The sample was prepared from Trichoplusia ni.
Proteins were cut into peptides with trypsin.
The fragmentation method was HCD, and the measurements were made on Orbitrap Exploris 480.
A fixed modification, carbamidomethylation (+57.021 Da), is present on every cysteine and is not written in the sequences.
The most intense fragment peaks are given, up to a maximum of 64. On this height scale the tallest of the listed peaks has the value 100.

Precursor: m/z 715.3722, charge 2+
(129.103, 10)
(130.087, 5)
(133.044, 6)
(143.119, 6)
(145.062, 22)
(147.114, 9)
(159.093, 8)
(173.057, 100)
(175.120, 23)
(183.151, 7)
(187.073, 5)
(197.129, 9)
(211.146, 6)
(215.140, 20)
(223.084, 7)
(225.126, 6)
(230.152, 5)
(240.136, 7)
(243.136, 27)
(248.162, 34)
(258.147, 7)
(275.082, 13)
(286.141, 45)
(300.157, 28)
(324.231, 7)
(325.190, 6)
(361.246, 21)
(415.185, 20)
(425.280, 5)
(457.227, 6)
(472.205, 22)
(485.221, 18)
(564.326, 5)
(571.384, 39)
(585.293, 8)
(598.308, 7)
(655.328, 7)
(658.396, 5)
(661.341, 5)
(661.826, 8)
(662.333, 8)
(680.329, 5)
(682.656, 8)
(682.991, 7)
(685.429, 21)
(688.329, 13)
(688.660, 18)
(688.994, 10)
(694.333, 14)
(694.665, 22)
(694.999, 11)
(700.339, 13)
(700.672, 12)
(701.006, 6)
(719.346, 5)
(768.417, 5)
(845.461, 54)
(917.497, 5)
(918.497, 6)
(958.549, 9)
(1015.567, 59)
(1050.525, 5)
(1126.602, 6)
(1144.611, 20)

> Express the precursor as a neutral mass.
1428.730 Da, from (m/z − 1.00728) × 2.

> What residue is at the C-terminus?
Lysine (K).

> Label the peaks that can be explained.
- 147.114: y1+
- 248.162: y2+
- 361.246: y3+
- 571.384: y5+
- 685.429: y6+
- 845.461: y7+
- 958.549: y8+
- 1015.567: y9+
- 1144.611: y10+
- 173.057: b1+
- 286.141: b2+
- 415.185: b3+
- 472.205: b4+
- 585.293: b5+
- 129.103: y1-H2O+
- 130.087: y1-NH3+
- 230.152: y2-H2O+
- 1126.602: y10-H2O+
- 145.062: a1+
- 258.147: a2+
- 183.151: internal PI-CO
- 187.073: internal EG
- 197.129: internal IT-H2O
- 211.146: internal PI
- 215.140: internal IT
- 225.126: internal LE-H2O
- 243.136: internal LE
- 275.082: internal CN
- 300.157: internal LEG
- 324.231: internal PII
- 325.190: internal NPI
- 425.280: internal PIIT
- 485.221: internal ICNP
- 133.044: immonium C(cam)

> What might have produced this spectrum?
[Carbamyl]-ELEGICNPIITK 0.90

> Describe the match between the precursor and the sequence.
Theoretical m/z = 715.3714, thus error = +1.1 ppm.

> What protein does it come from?
Heat shock 70 kDa protein cognate 4 (LOC113506423, A0A7E5WY23), residues 600 to 611 (not unique: other genes encoding it, 2).

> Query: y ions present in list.
y1, y2, y3, y5, y6, y7, y8, y9 and y10.